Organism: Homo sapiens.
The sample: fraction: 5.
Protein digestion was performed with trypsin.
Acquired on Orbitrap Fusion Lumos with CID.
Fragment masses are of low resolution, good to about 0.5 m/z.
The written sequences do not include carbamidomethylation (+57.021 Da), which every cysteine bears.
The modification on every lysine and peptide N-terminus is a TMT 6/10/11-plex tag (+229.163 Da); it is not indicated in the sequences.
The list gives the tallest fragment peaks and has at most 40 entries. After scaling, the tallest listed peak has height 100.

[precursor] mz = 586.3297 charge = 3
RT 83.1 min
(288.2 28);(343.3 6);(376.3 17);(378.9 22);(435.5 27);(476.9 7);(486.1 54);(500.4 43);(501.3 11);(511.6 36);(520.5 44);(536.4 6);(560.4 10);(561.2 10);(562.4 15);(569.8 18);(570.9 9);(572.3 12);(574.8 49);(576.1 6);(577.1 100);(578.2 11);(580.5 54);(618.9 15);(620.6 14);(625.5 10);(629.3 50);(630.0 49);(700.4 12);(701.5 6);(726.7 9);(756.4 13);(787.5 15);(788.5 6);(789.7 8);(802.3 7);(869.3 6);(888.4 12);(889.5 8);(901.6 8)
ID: AGAQQALTSLSPDLR (99%)
Modified residues: only the fixed ones
Molecular formula: C72[13C]4H130N21[15N]O25
Calculated monoisotopic mass: 1755.9682 Da
Precursor error: -0.5 ppm
Matched intensity: 62%
Bond coverage: 7 of 14
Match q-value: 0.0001
Observed mass: 1755.967 Da
Stretches of unproven order: A1-Q5, L10-S11, P12-D13, L14-R15
Ion assignments:
288.2	y2
500.4	y4
700.4	y6
787.5	y7
888.4	y8
343.3	b5 2+
756.4	b6
378.9	b6 2+
435.5	b7 2+
486.1	b8 2+
629.3	b11 2+
476.9	b8-H2O 2+
520.5	b9-H2O 2+
577.1	b10-H2O 2+
620.6	b11-H2O 2+
580.5	p-H2O 3+
701.5	y6 iso1
788.5	y7 iso1
889.5	y8 iso1